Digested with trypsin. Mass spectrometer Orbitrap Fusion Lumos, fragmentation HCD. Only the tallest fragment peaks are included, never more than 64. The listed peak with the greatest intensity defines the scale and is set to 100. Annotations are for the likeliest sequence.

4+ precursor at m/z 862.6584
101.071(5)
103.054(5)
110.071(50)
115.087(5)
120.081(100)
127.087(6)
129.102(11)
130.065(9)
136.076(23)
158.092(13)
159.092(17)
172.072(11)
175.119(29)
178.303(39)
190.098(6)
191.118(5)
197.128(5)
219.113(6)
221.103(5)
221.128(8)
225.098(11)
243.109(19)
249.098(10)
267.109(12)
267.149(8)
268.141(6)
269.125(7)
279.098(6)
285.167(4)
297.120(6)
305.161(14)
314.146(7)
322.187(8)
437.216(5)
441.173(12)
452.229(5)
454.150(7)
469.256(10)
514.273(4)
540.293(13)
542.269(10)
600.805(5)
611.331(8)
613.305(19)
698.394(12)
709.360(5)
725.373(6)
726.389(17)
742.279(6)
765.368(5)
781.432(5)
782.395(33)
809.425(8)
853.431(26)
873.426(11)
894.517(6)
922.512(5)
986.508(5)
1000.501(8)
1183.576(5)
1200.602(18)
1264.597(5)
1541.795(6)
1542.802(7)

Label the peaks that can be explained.
175.119 y1 +R | 322.187 y2 +F | 469.256 y3 +F | 540.293 y4 +A | 611.331 y5 +A | 725.373 y6 +N | 782.395 y7 +G | 853.431 y8 +A | 1000.501 y9 +F | 285.167 b2 +QR | 542.269 b4 +QE | 613.305 b5 +A | 726.389 b6 +L | 873.426 b7 +M[+15.9949] | 437.216 b7++ | 986.508 b8 +L | 1264.597 b10 +YD | 158.092 y1-NH3 | 305.161 y2-NH3 | 452.229 y3-NH3 | 765.368 y7-NH3 | 268.141 b2-NH3 | 709.360 b6-NH3 | 809.425 b7-CH4SO | 922.512 b8-CH4SO | 1200.602 b10-CH4SO | 1541.795 b13-CH4SO | 101.071 a1 | 514.273 a4 | 698.394 a6 | 172.072 int(GN) | 191.118 int(FA-CO) | 219.113 int(FA) | 225.098 int(HS) | 243.109 int(AGN) | 249.098 int(EH-H2O) | 267.109 int(EH) | 279.098 int(YD) | 314.146 int(AGNA) | 441.173 int(HSTD) | 110.071 imm H | 120.081 imm F | 136.076 imm Y | 159.092 imm W | 1542.802 b13-CH4SO isotope

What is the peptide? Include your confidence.
- QRQEALM[+15.9949]LYDVLEHSTDWDTFAGNAAFFR - near certain, 99%

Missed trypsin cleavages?
1: after R2.